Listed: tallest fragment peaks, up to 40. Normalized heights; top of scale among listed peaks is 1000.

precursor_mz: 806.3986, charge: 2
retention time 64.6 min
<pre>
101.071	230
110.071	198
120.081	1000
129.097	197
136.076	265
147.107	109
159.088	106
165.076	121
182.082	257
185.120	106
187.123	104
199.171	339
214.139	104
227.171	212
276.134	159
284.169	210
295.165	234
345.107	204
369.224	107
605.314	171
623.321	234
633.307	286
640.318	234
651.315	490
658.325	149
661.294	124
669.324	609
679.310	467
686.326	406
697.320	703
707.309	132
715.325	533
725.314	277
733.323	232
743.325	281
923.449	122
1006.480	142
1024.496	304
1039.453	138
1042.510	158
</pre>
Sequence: IIGVDSPDGSTFQLY
Posterior probability: 60%
Neutral mass: 1610.783 Da
Peaks accounted for: 101.071: imm(Q); 120.081: imm(F); 136.076: imm(Y); 182.082: y1; 295.165: y2; 923.449: b10-H2O; 1024.496: b11-H2O; 1042.510: b11

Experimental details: Proteins were subjected to digestion with trypsin.